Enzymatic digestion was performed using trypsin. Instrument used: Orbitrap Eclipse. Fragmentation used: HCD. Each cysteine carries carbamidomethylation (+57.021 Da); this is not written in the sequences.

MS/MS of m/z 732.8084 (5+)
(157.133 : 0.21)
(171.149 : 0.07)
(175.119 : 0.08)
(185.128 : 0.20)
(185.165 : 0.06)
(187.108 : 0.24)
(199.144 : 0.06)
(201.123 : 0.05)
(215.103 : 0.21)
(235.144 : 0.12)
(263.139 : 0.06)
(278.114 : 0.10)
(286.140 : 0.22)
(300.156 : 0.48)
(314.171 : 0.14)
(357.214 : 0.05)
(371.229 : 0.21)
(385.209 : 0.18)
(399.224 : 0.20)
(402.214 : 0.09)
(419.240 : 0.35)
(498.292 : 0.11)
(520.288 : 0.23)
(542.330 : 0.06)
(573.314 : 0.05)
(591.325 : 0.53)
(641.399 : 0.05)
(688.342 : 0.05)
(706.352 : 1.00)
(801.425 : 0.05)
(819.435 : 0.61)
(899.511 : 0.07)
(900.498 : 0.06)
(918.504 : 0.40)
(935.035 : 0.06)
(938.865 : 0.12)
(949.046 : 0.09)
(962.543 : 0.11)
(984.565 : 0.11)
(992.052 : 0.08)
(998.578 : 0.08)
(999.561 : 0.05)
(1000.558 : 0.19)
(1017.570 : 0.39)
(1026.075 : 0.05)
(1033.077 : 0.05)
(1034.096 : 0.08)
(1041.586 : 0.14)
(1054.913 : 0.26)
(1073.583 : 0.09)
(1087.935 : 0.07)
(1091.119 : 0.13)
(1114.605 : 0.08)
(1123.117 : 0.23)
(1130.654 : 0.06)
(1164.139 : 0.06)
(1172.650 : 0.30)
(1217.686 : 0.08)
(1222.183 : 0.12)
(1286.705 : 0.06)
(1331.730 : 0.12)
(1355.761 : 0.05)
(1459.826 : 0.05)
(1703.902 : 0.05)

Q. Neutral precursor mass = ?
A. 3659.006 Da [(m/z − 1.00728) × 5].

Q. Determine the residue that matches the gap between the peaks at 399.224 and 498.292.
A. The gap is 99.068, which matches valine (V), residue mass 99.068.

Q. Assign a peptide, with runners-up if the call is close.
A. IADVVYNASNNELVRTKTLVKNSIVVIDATPFR (firm, 99%)

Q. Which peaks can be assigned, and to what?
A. y6 (706.352) | y7 (819.435) | y5 (591.325) | b3 (300.156) | y8 (918.504) | y9 (1017.570) | y3 (419.240) | y28^3 (1054.913) | internal DV-CO (187.108) | y4 (520.288) | internal ADV (286.140) | a2 (157.133) | internal DV (215.103) | a4 (371.229) | b4 (399.224) | b2 (185.128) | y27^3 (1000.558) | internal ADVV (385.209) | internal DVV (314.171) | y12 (1331.730) | internal VY-CO (235.144) | y25^3 (938.865) | y26^3 (962.543) | b5 (498.292) | internal YN (278.114) | y3-NH3 (402.214) | y11 (1217.686) | y1 (175.119) | internal VV-CO (171.149) | y29^3 (1087.935) | y10 (1130.654) | internal VY (263.139) | internal VV (199.144) | y8-H2O (900.498) | y6-H2O (688.342) | y7-H2O (801.425) | y5-H2O (573.314) | y13 (1459.826) | y9-H2O (999.561) | y24-NH3^2 (1355.761) | internal SI (201.123)